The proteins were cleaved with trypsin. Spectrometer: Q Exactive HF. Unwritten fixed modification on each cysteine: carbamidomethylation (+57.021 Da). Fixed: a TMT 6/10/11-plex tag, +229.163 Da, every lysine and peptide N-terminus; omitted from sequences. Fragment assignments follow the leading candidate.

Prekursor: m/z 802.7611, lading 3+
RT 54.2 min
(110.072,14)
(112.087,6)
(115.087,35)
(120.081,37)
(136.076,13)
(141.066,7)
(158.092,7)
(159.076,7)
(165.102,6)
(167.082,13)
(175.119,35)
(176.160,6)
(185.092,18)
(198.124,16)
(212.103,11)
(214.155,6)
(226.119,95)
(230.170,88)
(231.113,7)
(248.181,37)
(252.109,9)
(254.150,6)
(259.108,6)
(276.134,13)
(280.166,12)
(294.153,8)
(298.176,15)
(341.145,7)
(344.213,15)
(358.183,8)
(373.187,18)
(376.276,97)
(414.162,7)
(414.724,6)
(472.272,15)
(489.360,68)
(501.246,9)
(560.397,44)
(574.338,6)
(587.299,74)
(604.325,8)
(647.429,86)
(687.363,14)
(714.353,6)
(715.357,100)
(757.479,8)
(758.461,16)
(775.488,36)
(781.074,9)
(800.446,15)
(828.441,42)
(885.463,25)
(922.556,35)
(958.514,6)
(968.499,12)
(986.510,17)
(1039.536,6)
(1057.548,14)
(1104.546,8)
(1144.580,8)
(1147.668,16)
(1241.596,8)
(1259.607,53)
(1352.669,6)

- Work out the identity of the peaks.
  immonium F at 120.081; GT-H2O internal at 141.066; GT internal at 159.076; PQ-CO internal at 198.124; PQ internal at 226.119; tag ion at 230.170; QF internal at 276.134; DPQ internal at 341.145; b1 at 344.213; PQF internal at 373.187; y1 at 376.276; b2 at 472.272; y2 at 489.360; PQFQ internal at 501.246; y3 at 560.397; y8^2+ at 574.338; b3 at 587.299; y4 at 647.429; a4 at 687.363; b4 at 715.357; y5-H2O at 757.479; y5-NH3 at 758.461; y5 at 775.488; a5 at 800.446; b5 at 828.441; b6 at 885.463; y6 at 922.556; a7 at 958.514; b7-H2O at 968.499; b7 at 986.510; b8-H2O at 1039.536; b8 at 1057.548; b9 at 1144.580; y8 at 1147.668; b10-H2O at 1241.596; b10 at 1259.607

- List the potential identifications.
  1. NQDQIGTASDPQFQSALK	very high, 99%

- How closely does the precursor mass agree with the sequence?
  +0.9 ppm, based on a calculated m/z of 802.7604.

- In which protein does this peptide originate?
  Carboxyl-terminal-processing protease (Synpcc7942_0712, Q31QC5), residues 396 to 413.